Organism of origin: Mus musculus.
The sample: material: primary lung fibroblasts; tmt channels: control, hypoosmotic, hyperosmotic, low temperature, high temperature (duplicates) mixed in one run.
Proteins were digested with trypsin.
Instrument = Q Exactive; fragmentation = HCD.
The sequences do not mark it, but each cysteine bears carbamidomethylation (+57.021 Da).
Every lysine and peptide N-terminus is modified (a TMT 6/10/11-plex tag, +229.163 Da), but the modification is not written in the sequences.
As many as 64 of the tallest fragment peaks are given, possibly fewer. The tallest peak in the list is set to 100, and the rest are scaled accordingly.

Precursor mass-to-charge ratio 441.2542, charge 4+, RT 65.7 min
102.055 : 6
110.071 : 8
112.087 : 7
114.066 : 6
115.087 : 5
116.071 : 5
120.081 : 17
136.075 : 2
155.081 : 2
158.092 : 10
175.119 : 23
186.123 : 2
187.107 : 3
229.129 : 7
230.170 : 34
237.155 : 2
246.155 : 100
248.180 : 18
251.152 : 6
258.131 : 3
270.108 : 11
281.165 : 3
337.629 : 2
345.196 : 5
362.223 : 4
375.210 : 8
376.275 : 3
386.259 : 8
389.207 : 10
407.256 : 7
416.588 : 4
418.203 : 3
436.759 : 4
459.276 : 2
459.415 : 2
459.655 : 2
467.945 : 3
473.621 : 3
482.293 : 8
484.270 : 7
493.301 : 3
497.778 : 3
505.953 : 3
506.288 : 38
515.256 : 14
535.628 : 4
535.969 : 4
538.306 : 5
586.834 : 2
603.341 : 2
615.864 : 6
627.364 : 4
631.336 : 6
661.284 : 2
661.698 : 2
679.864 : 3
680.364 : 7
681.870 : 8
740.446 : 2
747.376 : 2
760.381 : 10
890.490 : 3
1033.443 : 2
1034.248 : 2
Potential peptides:
- DRFEIKPGDAR | 99%
Chemical formula: C72[13C]8H130N20[15N]2O22; Precursor error: -3.5 ppm; Explained intensity: 69%; From protein: UDP-glucose:glycoprotein glucosyltransferase 1 (Uggt2, E9Q4X2); Protein positions: 359-369; Species: Mus musculus; Precursor neutral mass: 1760.988 Da; Residues whose order the peaks leave open: F3-E4
Peak assignments:
102.055 : 6 Imm-E
110.071 : 8 unassigned
112.087 : 7 Imm-R-17
114.066 : 6 unassigned
115.087 : 5 unassigned
116.071 : 5 unassigned
120.081 : 17 Imm-F
136.075 : 2 unassigned
155.081 : 2 int(PG)
158.092 : 10 y1-17
175.119 : 23 y1
186.123 : 2 unassigned
187.107 : 3 unassigned
229.129 : 7 y2-17
230.170 : 34 intact tag
237.155 : 2 unassigned
246.155 : 100 y2
248.180 : 18 unassigned
251.152 : 6 b2^2
258.131 : 3 y5^2
270.108 : 11 int(PGD)
281.165 : 3 unassigned
337.629 : 2 unassigned
345.196 : 5 b1
362.223 : 4 unassigned
375.210 : 8 unassigned
376.275 : 3 unassigned
386.259 : 8 unassigned
389.207 : 10 b4^2
407.256 : 7 unassigned
416.588 : 4 b6^3
418.203 : 3 y4
436.759 : 4 y6^2
459.276 : 2 unassigned
459.415 : 2 unassigned
459.655 : 2 unassigned
467.945 : 3 b8^3
473.621 : 3 unassigned
482.293 : 8 unassigned
484.270 : 7 b2-17
493.301 : 3 y7^2
497.778 : 3 unassigned
505.953 : 3 unassigned
506.288 : 38 b9^3
515.256 : 14 y5
535.628 : 4 unassigned
535.969 : 4 unassigned
538.306 : 5 unassigned
586.834 : 2 unassigned
603.341 : 2 unassigned
615.864 : 6 b6-17^2
627.364 : 4 int(KPGD)
631.336 : 6 b3-17
661.284 : 2 unassigned
661.698 : 2 unassigned
679.864 : 3 unassigned
680.364 : 7 unassigned
681.870 : 8 unassigned
740.446 : 2 unassigned
747.376 : 2 unassigned
760.381 : 10 b4-17
890.490 : 3 b5
1033.443 : 2 unassigned
1034.248 : 2 unassigned